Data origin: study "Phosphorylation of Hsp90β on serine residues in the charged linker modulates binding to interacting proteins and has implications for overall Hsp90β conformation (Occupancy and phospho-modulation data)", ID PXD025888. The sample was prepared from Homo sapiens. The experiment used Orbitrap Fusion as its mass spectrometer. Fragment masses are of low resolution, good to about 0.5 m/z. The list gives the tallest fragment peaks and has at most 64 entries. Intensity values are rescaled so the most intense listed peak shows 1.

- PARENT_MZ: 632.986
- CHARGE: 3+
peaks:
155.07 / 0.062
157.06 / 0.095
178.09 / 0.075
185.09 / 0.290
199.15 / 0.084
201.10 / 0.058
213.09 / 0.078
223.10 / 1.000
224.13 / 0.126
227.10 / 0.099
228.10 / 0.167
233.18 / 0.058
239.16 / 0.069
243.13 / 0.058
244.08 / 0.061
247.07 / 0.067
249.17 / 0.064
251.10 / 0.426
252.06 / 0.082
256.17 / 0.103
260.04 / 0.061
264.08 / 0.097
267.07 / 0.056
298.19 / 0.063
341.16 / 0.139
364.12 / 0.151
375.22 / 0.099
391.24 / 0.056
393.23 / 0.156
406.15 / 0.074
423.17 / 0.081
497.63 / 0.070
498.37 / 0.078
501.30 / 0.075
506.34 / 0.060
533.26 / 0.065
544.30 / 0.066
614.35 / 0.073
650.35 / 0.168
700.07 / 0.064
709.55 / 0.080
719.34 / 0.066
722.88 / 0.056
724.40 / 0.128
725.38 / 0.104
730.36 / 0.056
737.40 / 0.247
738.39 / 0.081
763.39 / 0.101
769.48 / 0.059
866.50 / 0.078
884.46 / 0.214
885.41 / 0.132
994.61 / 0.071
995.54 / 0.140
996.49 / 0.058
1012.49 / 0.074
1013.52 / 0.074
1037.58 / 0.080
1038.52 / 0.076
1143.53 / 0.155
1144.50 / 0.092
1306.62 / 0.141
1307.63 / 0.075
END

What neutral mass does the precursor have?
In daltons, 1895.936, from (m/z − 1.00728) × 3.

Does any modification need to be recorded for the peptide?
Yes. Present: a heavy SILAC label on K16.

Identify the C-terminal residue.
K (lysine).

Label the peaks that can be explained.
a2 223.10
b2 251.10
y7 737.40
y8 884.46
y6 650.35
y3 393.23
y10 1143.53
b3 364.12
y11 1306.62
y9-NH3 or b8-H2O 995.54
y2 256.17
y3-H2O 375.22
y10 13C 1144.50
y7 13C 738.39
y8-H2O 866.50
y11 13C 1307.63
y9 1012.49
b8 1013.52
y2-NH3 239.16
y7-H2O 719.34
y1 155.07
y4 506.34

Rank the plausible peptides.
SYLVQYMQFSGSLHTK[+8.0142] - 99%